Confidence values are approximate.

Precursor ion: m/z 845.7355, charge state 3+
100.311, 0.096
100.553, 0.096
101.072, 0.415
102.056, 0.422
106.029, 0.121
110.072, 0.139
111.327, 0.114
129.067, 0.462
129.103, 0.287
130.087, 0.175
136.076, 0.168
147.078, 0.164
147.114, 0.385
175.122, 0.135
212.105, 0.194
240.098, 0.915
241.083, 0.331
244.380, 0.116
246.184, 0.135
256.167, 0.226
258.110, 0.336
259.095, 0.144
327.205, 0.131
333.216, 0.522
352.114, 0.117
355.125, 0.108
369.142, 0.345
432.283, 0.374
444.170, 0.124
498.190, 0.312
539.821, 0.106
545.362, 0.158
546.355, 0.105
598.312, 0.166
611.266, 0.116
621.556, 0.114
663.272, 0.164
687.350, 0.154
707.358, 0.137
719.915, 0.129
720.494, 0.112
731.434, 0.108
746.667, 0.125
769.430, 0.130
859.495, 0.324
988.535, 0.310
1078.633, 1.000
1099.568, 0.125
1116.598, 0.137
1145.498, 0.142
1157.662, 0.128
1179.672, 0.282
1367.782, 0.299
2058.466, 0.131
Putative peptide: EQEEIM(ox)KEEEQQEENAIVSVK
Confidence in the match: near certain
Other possibilities: none found
PTMs: oxidation on M6
Chemical formula: C104H171N27O44S
Theoretical neutral mass: 2534.1694 Da
Precursor error: +6.0 ppm
Species: Saccharomyces cerevisiae
Neutral mass: 2534.185 Da
Order not shown by the fragments: E1-Q2, E3-E9, E10-Q11, E14-A16
Peak assignments: 147.114 is y1 | 246.184 is y2 | 333.216 is y3 | 432.283 is y4 | 545.362 is y5 | 859.495 is y8 | 988.535 is y9 | 1116.598 is y10 | 687.350 is y12^2 | 258.110 is b2 | 1145.498 is b19^2 | 129.103 is y1-H2O | 130.087 is y1-NH3 | 1099.568 is y10-NH3 | 240.098 is b2-H2O | 241.083 is b2-NH3 | 369.142 is b3-H2O | 498.190 is b4-H2O | 611.266 is b5-H2O | 102.056 is a1 | 259.095 is EE internal | 101.072 is imm. Q

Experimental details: The material is from Saccharomyces cerevisiae. The sample: material: mitochondria; genotype: fmp40 deletion; method: Orbitrap Exploris 480, DDA positive mode. Proteins were proteolysed with trypsin. Note that fragmentation was by HCD.